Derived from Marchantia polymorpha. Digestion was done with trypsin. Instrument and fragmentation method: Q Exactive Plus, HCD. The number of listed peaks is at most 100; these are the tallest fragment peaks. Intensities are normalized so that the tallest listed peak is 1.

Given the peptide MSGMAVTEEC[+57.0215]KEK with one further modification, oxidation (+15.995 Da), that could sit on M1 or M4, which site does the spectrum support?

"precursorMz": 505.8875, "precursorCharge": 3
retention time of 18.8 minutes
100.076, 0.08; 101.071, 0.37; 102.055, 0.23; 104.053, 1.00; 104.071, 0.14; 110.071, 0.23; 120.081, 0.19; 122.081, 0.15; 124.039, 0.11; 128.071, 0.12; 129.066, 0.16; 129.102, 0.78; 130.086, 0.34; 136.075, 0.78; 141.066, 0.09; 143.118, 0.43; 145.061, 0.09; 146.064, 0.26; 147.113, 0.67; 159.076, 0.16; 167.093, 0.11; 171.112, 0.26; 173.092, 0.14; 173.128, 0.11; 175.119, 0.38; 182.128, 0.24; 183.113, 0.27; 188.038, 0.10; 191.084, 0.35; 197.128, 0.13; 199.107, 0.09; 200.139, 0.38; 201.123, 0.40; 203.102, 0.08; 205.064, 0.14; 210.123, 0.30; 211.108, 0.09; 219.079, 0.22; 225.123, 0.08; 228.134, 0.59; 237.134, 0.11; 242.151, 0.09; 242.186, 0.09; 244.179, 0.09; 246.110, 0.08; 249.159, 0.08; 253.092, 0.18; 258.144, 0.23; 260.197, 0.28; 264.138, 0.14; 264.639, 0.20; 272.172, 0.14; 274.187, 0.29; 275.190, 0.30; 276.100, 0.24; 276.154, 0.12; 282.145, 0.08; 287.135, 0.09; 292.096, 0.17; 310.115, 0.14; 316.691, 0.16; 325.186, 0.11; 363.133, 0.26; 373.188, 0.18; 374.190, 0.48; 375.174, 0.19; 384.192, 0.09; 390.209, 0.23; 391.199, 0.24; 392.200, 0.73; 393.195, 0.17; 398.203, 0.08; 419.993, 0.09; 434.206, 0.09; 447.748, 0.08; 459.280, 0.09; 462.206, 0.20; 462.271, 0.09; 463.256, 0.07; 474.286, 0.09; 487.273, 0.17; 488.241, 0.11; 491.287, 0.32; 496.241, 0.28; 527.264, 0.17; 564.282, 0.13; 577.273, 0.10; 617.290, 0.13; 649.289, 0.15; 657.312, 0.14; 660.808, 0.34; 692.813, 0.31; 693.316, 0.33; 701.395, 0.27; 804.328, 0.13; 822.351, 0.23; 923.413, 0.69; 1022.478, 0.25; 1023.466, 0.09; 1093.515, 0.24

The location is M4: MSGM[+15.9949]AVTEEC[+57.0215]KEK. M4 accounts for b2+ at 219.079, b3+ at 276.100 and y12++ at 692.813, which M1 cannot do.

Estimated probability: 99%
Fragment assignments: 102.055: immonium E; 104.053: immonium M; 129.102: y1-H2O+; 130.086: y1-NH3+; 147.113: y1+; 191.084: a2+; 219.079: b2+; 258.144: y2-H2O+; 276.100: b3+; 276.154: y2+; 292.096: SGM[+15.9949] internal; 363.133: SGM[+15.9949]A internal; 462.206: y7++; 564.282: y4+; 617.290: y11-CH4SO++; 649.289: y11++; 660.808: y12-CH4SO++; 692.813: y12++; 693.316: y5+; 822.351: y6+; 923.413: y7+; 1022.478: y8+; 1093.515: y9+